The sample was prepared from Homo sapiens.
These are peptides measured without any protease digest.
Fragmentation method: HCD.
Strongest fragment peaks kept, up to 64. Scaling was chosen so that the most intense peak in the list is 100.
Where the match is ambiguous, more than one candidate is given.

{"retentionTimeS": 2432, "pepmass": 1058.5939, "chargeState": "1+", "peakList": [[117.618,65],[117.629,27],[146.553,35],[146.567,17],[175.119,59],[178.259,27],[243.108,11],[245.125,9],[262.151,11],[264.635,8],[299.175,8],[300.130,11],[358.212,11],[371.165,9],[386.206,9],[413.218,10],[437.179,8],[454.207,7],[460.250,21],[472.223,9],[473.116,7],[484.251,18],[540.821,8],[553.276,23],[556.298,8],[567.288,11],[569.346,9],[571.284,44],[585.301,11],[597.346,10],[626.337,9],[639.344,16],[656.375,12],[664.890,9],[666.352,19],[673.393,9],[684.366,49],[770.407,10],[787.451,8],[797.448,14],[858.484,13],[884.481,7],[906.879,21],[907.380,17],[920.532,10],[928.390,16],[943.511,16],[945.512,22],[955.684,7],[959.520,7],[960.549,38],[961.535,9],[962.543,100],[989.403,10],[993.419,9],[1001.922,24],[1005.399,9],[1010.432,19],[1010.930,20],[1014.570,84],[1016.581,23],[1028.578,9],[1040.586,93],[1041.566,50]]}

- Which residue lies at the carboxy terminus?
  R, arginine.

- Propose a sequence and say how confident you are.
  VTAGGGQILSR (secure, 99%)

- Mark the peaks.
  1040.586: p-H2O | 175.119: y1 | 1041.566: p-NH3 | 684.366: b8 | 571.284: b7 | 553.276: b7-H2O | 666.352: b8-H2O | 797.448: b9 | 858.484: y9 | 656.375: y6-NH3 | 243.108: internal GGQ | 300.130: internal GGGQ | 262.151: y2 | 770.407: y8-NH3 | 386.206: b5 | 673.393: y6 | 787.451: y8 | 884.481: b10 | 959.520: y10

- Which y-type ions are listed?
  y1, y2, y6, y8, y9 and y10.